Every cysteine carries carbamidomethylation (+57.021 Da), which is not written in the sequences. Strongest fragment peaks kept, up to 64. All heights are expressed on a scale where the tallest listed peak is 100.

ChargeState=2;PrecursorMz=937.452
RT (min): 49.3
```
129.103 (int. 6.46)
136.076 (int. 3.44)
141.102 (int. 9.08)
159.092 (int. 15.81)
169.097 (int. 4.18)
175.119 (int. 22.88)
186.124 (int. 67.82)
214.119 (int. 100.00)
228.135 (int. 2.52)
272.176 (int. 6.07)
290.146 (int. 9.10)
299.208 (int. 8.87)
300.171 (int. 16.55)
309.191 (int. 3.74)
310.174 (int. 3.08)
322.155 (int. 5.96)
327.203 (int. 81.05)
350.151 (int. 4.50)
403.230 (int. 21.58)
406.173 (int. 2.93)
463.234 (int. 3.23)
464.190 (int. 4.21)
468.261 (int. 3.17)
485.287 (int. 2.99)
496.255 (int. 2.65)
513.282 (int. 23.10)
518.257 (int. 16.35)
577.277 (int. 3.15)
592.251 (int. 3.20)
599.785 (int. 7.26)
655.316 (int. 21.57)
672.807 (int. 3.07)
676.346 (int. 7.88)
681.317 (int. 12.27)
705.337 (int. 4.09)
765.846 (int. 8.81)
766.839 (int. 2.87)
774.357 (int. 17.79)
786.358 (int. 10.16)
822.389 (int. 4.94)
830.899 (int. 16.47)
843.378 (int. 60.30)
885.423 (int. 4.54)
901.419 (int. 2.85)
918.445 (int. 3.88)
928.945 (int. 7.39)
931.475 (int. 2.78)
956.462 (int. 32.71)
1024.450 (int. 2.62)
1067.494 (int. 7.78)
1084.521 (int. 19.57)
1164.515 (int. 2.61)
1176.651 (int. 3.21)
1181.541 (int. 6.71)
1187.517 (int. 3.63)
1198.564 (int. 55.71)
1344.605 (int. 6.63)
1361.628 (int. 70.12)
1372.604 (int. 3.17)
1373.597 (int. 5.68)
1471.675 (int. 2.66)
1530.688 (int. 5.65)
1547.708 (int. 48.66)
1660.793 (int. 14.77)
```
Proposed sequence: NVLWYNQLGMHDIDR
Estimated confidence: near certain
Next best: none in contention
Backbone bonds with an ion: 13 of 14
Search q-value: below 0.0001
Species: Photorhabdus laumondii
Neutral mass: 1872.889 Da
Residues the ladder does not order: N1-V2
Peak assignments: imm Y (136.076), imm W (159.092), y1 (175.119), a2 (186.124), b2 (214.119), internal LW-CO (272.176), y2 (290.146), a3 (299.208), internal LW (300.171), b3-H2O (309.191), b3-NH3 (310.174), internal WY-CO (322.155), b3 (327.203), internal WY (350.151), y3 (403.230), internal YNQ (406.173), internal LWY (463.234), internal WYN (464.190), a4 (485.287), b4-NH3 (496.255), b4 (513.282), y4 (518.257), internal LWYN (577.277), internal WYNQ (592.251), y10(2+) (599.785), y5 (655.316), y11-NH3(2+) (672.807), b5 (676.346), y11(2+) (681.317), y12-NH3(2+) (765.846), y12(2+) (774.357), y6 (786.358), y13-NH3(2+) (822.389), y13(2+) (830.899), y7 (843.378), b7-NH3 (901.419), b7 (918.445), precursor-NH3(2+) (928.945), y8 (956.462), y9-NH3 (1067.494), y9 (1084.521), y10-NH3 (1181.541), y10 (1198.564), y11-NH3 (1344.605), y11 (1361.628), b12 (1471.675), y12-NH3 (1530.688), y12 (1547.708), y13 (1660.793)

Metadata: Sample origin: Photorhabdus laumondii. The study examines how the Hfq-dependent small RNA ArcZ controls specialized metabolite production in entomopathogenic bacteria by base-pairing with the mRNA of the repressor HexA. Label-free proteomics of bacterial cell pellets was used alongside transcriptomics to describe the regulon. The proteins underwent trypsin digestion. Data were collected on Q Exactive.